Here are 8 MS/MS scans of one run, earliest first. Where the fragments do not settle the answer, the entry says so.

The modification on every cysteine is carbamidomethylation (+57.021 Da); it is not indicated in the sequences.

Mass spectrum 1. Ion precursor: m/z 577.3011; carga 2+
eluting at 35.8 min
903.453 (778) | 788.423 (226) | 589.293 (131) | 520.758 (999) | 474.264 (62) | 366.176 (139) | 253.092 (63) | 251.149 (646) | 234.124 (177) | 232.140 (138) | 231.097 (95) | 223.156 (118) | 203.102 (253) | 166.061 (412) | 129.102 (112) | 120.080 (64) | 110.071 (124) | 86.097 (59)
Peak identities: y2 +GR (232.140) | y4 +LE (474.264) | y5 +D (589.293) | y7 +AK (788.423) | y8 +D (903.453) | y9^2 +H (520.758) | b2 +IH (251.149) | b3 +D (366.176) | a2 (223.156) | HD internal (253.092) | Imm-L/I (86.097) | Imm-H (110.071)
Top hit: IHDAKDLEGR - 99%
Explained intensity: 76%
From protein: Amino acid ABC transporter, periplasmic amino acid-binding protein (PP_0657, Q88Q41)
Species: Pseudomonas putida
Measured neutral mass: 1152.588 Da

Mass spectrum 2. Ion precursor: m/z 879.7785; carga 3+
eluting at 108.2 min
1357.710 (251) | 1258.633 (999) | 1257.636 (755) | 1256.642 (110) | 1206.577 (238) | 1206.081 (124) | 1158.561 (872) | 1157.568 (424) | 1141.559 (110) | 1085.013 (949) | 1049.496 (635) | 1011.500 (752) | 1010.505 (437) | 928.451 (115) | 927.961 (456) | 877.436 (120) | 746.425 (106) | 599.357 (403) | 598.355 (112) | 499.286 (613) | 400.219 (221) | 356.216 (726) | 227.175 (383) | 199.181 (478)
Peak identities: y18^2 (877.436) | y19^2 +T (927.961) | y21^2 +NE (1049.496) | y22^2 +A (1085.013) | y23^2 +I (1141.559) | y24^2 +E (1206.081) | b2 +LI (227.175) | b3 +E (356.216) | a2 (199.181) | y24^2 iso1 (1206.577)
Top hit: LIEIANETGADAISHGATGKGNDQVR - 60% / none of these - 40%
Measured neutral mass: 2636.314 Da

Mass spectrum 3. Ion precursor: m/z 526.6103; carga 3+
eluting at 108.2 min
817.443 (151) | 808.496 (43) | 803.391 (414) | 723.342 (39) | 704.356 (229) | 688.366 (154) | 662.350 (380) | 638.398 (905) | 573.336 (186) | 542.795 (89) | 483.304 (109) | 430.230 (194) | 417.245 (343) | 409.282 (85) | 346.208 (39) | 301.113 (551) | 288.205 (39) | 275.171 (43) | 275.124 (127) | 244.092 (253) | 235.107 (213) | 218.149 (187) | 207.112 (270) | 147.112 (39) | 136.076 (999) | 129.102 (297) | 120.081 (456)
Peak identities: y1 +K (147.112) | y2 +A (218.149) | y3 +G (275.171) | y4 +A (346.208) | y5 +A (417.245) | y7 +GV (573.336) | y8 +D (688.366) | y9 +D (803.391) | b6 (662.350) | y1-18 (129.102) | Imm-Y (136.076)
Top hit: DKVVGYIDDGVAAGAK - 99%
Explained intensity: 45%
From protein: methylmalonate-semialdehyde dehydrogenase (CoA acylating) (mmsA-I, Q88Q97)
Species: Pseudomonas putida
Measured neutral mass: 1576.809 Da

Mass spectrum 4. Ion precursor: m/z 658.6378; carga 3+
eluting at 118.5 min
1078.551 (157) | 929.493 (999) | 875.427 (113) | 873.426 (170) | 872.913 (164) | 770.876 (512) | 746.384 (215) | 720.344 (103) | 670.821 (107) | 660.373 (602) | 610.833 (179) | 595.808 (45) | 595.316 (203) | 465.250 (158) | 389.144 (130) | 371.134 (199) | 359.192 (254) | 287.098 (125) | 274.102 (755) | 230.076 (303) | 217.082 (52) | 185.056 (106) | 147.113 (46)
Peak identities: y1 +K (147.113) | y7 (746.384) | y8 +E (875.427) | y12^2 (670.821) | y13^2 +V (720.344) | y14^2 +T (770.876) | y16^2 +GF (872.913) | b2 +DN (230.076) | b3 +G (287.098)
Top hit: DNGFTVNDHVEPNMSAVK - 90%
Explained intensity: 30%
From protein: Metal-binding protein (PP_2203, Q88KT6)
Species: Pseudomonas putida
Measured neutral mass: 1972.892 Da

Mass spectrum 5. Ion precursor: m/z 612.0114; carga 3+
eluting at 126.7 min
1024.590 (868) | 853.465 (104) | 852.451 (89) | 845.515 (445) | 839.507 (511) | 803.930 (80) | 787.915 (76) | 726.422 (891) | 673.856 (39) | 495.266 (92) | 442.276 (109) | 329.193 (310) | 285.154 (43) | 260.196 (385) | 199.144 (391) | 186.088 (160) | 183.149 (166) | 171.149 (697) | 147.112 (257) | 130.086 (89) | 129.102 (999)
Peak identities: y1 +K (147.112) | y2 +L (260.196) | y7 (845.515) | y15^2 (803.930) | y16^2 +V (853.465) | b9 (852.451) | b10^2 +H (495.266) | b13^2 +PLF (673.856) | b15^2 +VE (787.915) | y1-18 (129.102) | y1-17 (130.086)
Top hit: KVEVNGPGAHPLFVELK - 90%
Explained intensity: 39%
From protein: Glutathione peroxidase (gpx, Q88LQ5)
Species: Pseudomonas putida
Measured neutral mass: 1833.012 Da
Likely co-fragmented peptide: VVGQLGQVLGPR (2+), giving b2 (199.144) | y3 (329.193) | y4 (442.276) | y7 (726.422) | y8 (839.507) | y10 (1024.590)

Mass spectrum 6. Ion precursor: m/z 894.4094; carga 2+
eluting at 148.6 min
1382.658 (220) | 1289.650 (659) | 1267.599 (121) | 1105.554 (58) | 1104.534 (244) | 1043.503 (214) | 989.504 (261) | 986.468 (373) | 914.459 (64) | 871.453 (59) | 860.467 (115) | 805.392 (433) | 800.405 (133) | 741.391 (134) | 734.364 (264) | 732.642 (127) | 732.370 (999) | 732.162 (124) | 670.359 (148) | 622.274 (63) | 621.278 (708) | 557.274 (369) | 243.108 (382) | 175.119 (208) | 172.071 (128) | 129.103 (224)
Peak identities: y1 +R (175.119) | y6 (732.370) | y7 +K (860.467) | y8 +E (989.504) | y10 +FM (1267.599) | y11 +D (1382.658) | b2 +NG (172.071) | b3 +A (243.108)
Top hit: NGAYDFMEKPFSPER - 99%
Explained intensity: 36%
From protein: C4-dicarboxylate transport transcriptional regulatory protein (dctD-II, Q88NY7)
Species: Pseudomonas putida
Measured neutral mass: 1786.804 Da

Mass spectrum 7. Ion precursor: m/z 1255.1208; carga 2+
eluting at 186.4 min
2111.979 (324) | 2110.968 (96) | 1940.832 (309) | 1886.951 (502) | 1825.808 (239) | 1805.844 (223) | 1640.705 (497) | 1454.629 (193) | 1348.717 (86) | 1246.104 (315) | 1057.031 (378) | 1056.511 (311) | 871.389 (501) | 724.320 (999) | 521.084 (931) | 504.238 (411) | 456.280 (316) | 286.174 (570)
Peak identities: y5 (504.238) | y7 +GY (724.320) | y8 +F (871.389) | y13 (1454.629) | y15 +GE (1640.705) | y17 +GK (1825.808) | y18 +D (1940.832) | y20 +GI (2110.968) | b3 +TAI (286.174) | b5 +LG (456.280) | precursor-18^2 (1246.104)
Top hit: TAILGIDGKGEYATTFFGYGENGK - 90%
Explained intensity: 62%
From protein: Carbamoyltransferase (PP_4944, Q88D83)
Species: Pseudomonas putida
Measured neutral mass: 2508.227 Da

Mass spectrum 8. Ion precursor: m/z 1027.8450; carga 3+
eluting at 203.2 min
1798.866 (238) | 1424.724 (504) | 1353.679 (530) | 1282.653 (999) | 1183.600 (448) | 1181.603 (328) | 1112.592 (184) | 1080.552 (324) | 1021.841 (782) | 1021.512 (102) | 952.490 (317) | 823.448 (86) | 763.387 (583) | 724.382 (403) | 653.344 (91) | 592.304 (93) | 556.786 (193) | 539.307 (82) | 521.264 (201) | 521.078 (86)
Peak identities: y4 (539.307) | y5 +N (653.344) | y6 +A (724.382) | y7 +V (823.448) | y8 +E (952.490) | y9 +Q (1080.552) | b9^2 (521.264) | b10^2 +A (556.786) | b11 +A (1183.600) | b11^2 (592.304) | precursor-18^3 (1021.841)
Top hit: QRVETEQVAAAVNQM(ox)AATSQEVANHVQR - 90%
Explained intensity: 46%
From protein: Methyl-accepting chemotaxis protein (E6B08_08910, A0A4D6XAT2)
Species: Pseudomonas putida
Measured neutral mass: 3080.513 Da

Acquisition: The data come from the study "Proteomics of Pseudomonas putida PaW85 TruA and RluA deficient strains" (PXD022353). Organism of origin: Pseudomonas putida KT2440. Recorded for this sample: strain: PaW85 (KT2440 isogenic); material: whole cells; genotype: wild type; medium: M9 glucose + casamino acids; time: mid-log phase. Digest: trypsin. For these measurements the instrument was LTQ Orbitrap XL.